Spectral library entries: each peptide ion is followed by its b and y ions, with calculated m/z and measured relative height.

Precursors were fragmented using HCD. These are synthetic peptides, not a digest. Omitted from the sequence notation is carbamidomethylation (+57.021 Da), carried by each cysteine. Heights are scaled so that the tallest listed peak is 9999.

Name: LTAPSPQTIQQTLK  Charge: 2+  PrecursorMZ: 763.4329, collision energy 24
- 147.11 , 200 [y1]
- 215.14 , 300 [b2]
- 260.20 , 100 [y2]
- 286.18 , 200 [b3]
- 361.24 , 200 [y3]
- 470.26 , 400 [b5]
- 489.30 , 200 [y4]
- 528.81 , 3200 [y9^2+]
- 572.32 , 400 [y10^2+]
- 617.36 , 500 [y5]
- 620.85 , 9999 [y11^2+]
- 656.37 , 5200 [y12^2+]
- 695.37 , 100 [b7]
- 706.89 , 200 [y13^2+]
- 730.45 , 200 [y6]
- 831.49 , 300 [y7]
- 1056.60 , 1500 [y9]
- 1143.64 , 400 [y10]
- 1240.69 , 1600 [y11]
- 1311.73 , 300 [y12]

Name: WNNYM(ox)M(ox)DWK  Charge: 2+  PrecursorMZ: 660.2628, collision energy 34
- 147.11 , 3735 [y1]
- 301.13 , 3613 [b2]
- 333.19 , 9999 [y2]
- 415.17 , 843 [b3]
- 448.22 , 1806 [y3]
- 453.18 , 241 [y6^2+]
- 578.24 , 241 [b4]
- 595.25 , 2169 [y4]
- 742.29 , 1927 [y5]
- 905.35 , 1326 [y6]
- 1019.40 , 2529 [y7]
- 1133.44 , 1687 [y8]

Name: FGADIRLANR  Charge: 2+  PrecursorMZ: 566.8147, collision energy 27
- 175.12 , 700 [y1]
- 205.10 , 300 [b2]
- 276.13 , 100 [b3]
- 315.20 , 100 [y5^2+]
- 360.20 , 200 [y3]
- 371.74 , 9999 [y6^2+]
- 391.16 , 200 [b4]
- 429.25 , 200 [y7^2+]
- 473.28 , 300 [y4]
- 493.28 , 200 [y9^2+]
- 660.35 , 100 [b6]
- 958.51 , 500 [b9]

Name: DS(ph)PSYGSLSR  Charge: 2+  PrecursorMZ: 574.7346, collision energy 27
- 175.12 , 600 [y1]
- 262.15 , 900 [y2]
- 283.03 , 1400 [b2]
- 341.68 , 200 [y6^2+]
- 375.24 , 800 [y3]
- 433.72 , 6899 [y8^2+]
- 462.27 , 1400 [y4]
- 467.12 , 300 [b4]
- 519.29 , 9999 [y5]
- 682.35 , 5800 [y6]
- 769.38 , 7597 [y7]
- 866.44 , 2800 [y8]

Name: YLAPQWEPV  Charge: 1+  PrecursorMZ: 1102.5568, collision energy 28
- 215.14 , 3300 [y2]
- 277.15 , 600 [b2]
- 348.19 , 800 [b3]
- 445.24 , 300 [b4]
- 530.26 , 800 [y4]
- 573.30 , 1500 [b5]
- 755.37 , 9999 [y6]
- 759.38 , 4199 [b6]
- 826.41 , 2099 [y7]
- 888.43 , 9701 [b7]
- 985.48 , 200 [b8]

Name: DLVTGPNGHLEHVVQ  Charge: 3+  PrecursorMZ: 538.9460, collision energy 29
- 147.08 , 4243 [y1]
- 229.12 , 8788 [b2]
- 246.14 , 3635 [y2]
- 328.19 , 1666 [b3]
- 345.21 , 303 [y3]
- 429.23 , 606 [b4]
- 482.27 , 454 [y4]
- 565.29 , 2121 [y10^2+]
- 593.80 , 4394 [y11^2+]
- 611.31 , 303 [y5]
- 635.81 , 1363 [b12^2+]
- 644.33 , 9999 [y12^2+]
- 685.35 , 909 [b13^2+]
- 693.86 , 5000 [y13^2+]
- 724.40 , 303 [y6]
- 861.46 , 152 [y7]
- 918.48 , 303 [y8]

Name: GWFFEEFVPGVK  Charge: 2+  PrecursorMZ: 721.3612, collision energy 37
- 147.11 , 400 [y1]
- 244.11 , 4899 [b2]
- 246.18 , 400 [y2]
- 303.20 , 600 [y3]
- 391.18 , 600 [b3]
- 400.26 , 9999 [y4]
- 499.32 , 700 [y5]
- 646.39 , 400 [y6]
- 775.43 , 500 [y7]
- 904.48 , 600 [y8]
- 1051.55 , 400 [y9]
- 1198.61 , 100 [y10]

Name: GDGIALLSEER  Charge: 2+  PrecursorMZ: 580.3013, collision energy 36
- 173.06 , 1100 [b2]
- 175.12 , 1800 [y1]
- 230.08 , 2099 [b3]
- 304.16 , 2199 [y2]
- 343.16 , 400 [b4]
- 414.20 , 400 [b5]
- 433.20 , 500 [y3]
- 520.24 , 3401 [y4]
- 527.28 , 200 [b6]
- 633.32 , 4799 [y5]
- 746.40 , 4499 [y6]
- 817.44 , 9999 [y7]
- 930.53 , 200 [y8]
- 987.55 , 400 [y9]

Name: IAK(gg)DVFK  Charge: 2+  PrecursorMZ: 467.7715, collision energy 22
- 147.11 , 2099 [y1]
- 185.13 , 4499 [b2]
- 294.18 , 1700 [y2]
- 375.71 , 1100 [y5^2+]
- 393.25 , 1100 [y3]
- 411.23 , 2500 [y6^2+]
- 427.27 , 1200 [b3]
- 508.28 , 1600 [y4]
- 542.29 , 800 [b4]
- 641.36 , 1000 [b5]
- 750.41 , 9999 [y5]
- 788.43 , 1899 [b6]
- 821.45 , 8500 [y6]